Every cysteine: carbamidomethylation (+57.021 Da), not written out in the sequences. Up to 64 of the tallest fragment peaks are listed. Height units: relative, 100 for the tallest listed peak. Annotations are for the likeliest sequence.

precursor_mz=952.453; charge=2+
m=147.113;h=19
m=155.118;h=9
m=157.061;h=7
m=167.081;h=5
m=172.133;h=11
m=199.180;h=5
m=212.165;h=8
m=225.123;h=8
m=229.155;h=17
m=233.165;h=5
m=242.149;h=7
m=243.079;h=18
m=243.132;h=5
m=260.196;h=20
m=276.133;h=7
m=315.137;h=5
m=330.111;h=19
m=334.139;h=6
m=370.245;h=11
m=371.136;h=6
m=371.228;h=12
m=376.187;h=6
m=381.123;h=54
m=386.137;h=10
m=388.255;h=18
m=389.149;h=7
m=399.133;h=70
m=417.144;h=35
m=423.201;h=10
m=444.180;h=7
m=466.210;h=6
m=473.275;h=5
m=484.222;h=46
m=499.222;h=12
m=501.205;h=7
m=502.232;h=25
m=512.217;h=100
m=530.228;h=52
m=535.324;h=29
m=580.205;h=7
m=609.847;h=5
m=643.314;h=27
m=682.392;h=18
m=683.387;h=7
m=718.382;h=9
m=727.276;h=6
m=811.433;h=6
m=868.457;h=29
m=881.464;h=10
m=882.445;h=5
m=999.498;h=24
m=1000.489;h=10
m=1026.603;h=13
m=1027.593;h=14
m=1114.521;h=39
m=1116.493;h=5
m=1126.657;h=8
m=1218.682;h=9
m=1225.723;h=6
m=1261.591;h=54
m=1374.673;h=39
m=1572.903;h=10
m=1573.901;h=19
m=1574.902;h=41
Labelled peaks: 147.113 is y1, 260.196 is y2, 388.255 is y3, 535.324 is y4, 682.392 is y5, 811.433 is y6, 868.457 is y7, 999.498 is y8, 1114.521 is y9, 1261.591 is y10, 1374.673 is y11, 243.079 is b2, 330.111 is b3, 417.144 is b4, 530.228 is b5, 643.314 is b6, 370.245 is y3-H2O, 371.228 is y3-NH3, 399.133 is b4-H2O, 512.217 is b5-H2O, 389.149 is a4, 502.232 is a5, 242.149 is internal QI, 276.133 is internal FQ, 334.139 is internal GEF, 376.187 is internal LFD, 423.201 is internal FFQ
Peptide call: [-17.0265]-QMSSILFDMGEFFQIK [0.99]
Modifications: cyclisation to pyroglutamate on the N-terminus | Calculated mass: 1902.8896 Da | Explained intensity: 63% | Backbone bonds with an ion: 14 of 15 | Protein: Isopentenyl diphosphate synthase (ids3, A0A140AZ60) | Species: Psylliodes chrysocephalus | Precursor neutral mass: 1902.891 Da | Residues whose order the peaks leave open: Q1-M2

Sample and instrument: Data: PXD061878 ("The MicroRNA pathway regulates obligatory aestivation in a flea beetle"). Organism of origin: Psylliodes chrysocephalus. Conditions of this sample: material: whole body, adult females (pool of 4). Proteolysis: trypsin. The measurements used Q Exactive as the mass spectrometer and HCD for fragmentation.